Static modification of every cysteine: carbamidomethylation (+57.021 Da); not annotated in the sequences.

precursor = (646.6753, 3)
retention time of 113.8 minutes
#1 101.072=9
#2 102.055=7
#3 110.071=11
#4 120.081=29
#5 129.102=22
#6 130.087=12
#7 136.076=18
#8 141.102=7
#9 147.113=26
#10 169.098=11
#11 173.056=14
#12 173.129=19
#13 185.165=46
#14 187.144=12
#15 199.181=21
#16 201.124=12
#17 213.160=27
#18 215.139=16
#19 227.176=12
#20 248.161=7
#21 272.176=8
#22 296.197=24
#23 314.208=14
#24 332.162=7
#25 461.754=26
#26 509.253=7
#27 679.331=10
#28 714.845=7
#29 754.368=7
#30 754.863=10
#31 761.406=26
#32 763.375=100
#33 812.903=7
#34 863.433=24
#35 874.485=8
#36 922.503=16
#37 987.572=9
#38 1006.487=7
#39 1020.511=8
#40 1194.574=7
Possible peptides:
- VITVPAYFNDSQRQATK [99%]
Mods: none; Molecular formula: C86H136N24O27; Theoretical neutral mass: 1937.0007 Da; Share of listed intensity explained: 72%; Residues the ladder does not order: V1-I2, Y7-A15
Fragment matches:
147.113 y1 +K
248.161 y2 +T
679.331 y11++
714.845 y12++ +A
763.375 y13++ +P
812.903 y14++ +V
863.433 y15++ +T
213.160 b2 +VI
314.208 b3 +T
129.102 y1-H2O
130.087 y1-NH3
754.368 y13-H2O++
754.863 y13-NH3++
296.197 b3-H2O
185.165 a2
141.102 PA-CO internal
169.098 PA internal
173.129 TV-CO internal
187.144 IT-CO internal
201.124 TV internal
215.139 IT internal
332.162 PAY internal
101.072 imm. Q
120.081 imm. F
136.076 imm. Y

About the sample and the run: The sample was taken from Homo sapiens. Fragmentation was carried out by HCD.